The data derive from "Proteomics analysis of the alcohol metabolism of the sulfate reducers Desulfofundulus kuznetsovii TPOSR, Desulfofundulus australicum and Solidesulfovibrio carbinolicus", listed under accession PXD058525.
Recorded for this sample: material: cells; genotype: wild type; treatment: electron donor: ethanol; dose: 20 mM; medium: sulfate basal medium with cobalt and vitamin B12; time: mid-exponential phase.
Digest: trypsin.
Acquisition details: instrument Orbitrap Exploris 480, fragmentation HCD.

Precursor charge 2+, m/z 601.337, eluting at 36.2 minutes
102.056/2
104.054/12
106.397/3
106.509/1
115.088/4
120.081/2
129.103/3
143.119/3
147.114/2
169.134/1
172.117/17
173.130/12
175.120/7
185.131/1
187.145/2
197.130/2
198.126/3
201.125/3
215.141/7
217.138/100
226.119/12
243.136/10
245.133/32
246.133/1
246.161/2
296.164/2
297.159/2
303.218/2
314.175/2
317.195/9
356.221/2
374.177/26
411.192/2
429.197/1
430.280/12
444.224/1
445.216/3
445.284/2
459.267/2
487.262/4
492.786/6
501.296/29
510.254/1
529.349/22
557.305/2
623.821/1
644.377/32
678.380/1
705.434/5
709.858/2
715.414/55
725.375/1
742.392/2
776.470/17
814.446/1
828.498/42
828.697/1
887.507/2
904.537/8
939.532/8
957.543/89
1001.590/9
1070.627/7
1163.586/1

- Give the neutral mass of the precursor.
  1200.659 Da, obtained as 2 × (m/z − 1.00728).

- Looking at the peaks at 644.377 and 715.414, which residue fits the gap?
  The step is 71.037; alanine (A) has residue mass 71.037 and matches it.

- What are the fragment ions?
  175.120 -> y1 +R; 246.161 -> y2 +A; 317.195 -> y3 +A; 430.280 -> y4 +L; 529.349 -> y5 +V; 644.377 -> y6 +D; 715.414 -> y7 +A; 828.498 -> y8 +L; 957.543 -> y9 +E; 1070.627 -> y10 +I; 245.133 -> b2 +MI; 374.177 -> b3 +E; 487.262 -> b4 +L; 314.175 -> y6-NH3++; 939.532 -> y9-H2O; 217.138 -> a2; 459.267 -> a4; 185.131 -> int(LA); 215.141 -> int(IE-CO); 243.136 -> int(IE); 356.221 -> int(IEL); 429.197 -> int(ELAD); 102.056 -> imm(E); 104.054 -> imm(M)

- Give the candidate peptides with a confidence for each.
    MIELADVLAAR	0.99
Looks chimeric with: SLPQAFINALK/2 at m/z 601.35, with 147.114 -> y1; 201.125 -> b2; 705.434 -> y6; 776.470 -> y7; 904.537 -> y8; 1001.590 -> y9